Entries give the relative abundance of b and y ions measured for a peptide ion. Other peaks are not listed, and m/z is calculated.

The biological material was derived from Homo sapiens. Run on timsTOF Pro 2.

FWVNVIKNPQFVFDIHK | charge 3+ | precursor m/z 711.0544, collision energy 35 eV
[
284.172 / 15 [y2]
334.155 / 85 [b2]
397.256 / 51 [y3]
512.283 / 93 [y4]
547.266 / 34 [b4]
565.803 / 56 [y9++]
659.351 / 68 [y5]
743.414 / 89 [y12++]
758.420 / 48 [y6]
759.419 / 34 [b6]
849.970 / 32 [y14++]
905.488 / 100 [y7]
1130.599 / 55 [y9]
1226.668 / 20 [b10]
]

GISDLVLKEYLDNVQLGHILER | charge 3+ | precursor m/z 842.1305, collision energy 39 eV
[
362.709 / 45 [y6++]
373.172 / 67 [b4]
417.246 / 37 [y3]
419.251 / 86 [y7++]
478.277 / 24 [b9++]
483.280 / 18 [y8++]
486.256 / 65 [b5]
530.330 / 19 [y4]
532.814 / 70 [y9++]
585.324 / 80 [b6]
589.836 / 85 [y10++]
647.349 / 36 [y11++]
667.389 / 36 [y5]
673.864 / 51 [b12++]
698.408 / 10 [b7]
724.410 / 42 [y6]
785.423 / 12 [y13++]
826.503 / 19 [b8]
837.494 / 9 [y7]
844.449 / 39 [b15++]
849.944 / 50 [y14++]
913.992 / 100 [y15++]
955.546 / 45 [b9]
965.553 / 37 [y8]
970.534 / 53 [y16++]
998.031 / 9 [b18++]
1020.068 / 20 [y17++]
1064.621 / 9 [y9]
1076.610 / 10 [y18++]
1111.115 / 22 [b20++]
1134.123 / 47 [y19++]
1177.639 / 29 [y20++]
1178.664 / 12 [y10]
1293.691 / 10 [y11]
1346.720 / 18 [b12]
1460.763 / 10 [b13]
1698.881 / 20 [y14]
]

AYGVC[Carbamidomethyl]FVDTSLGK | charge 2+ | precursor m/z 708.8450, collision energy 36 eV
[
235.108 / 21 [b2]
292.129 / 100 [b3]
317.218 / 12 [y3]
391.198 / 48 [b4]
404.250 / 38 [y4]
505.298 / 17 [y5]
551.228 / 19 [b5]
620.325 / 28 [y6]
719.393 / 23 [y7]
866.462 / 39 [y8]
1026.492 / 38 [y9]
1100.472 / 15 [b10]
1125.561 / 18 [y10]
1182.582 / 23 [y11]
]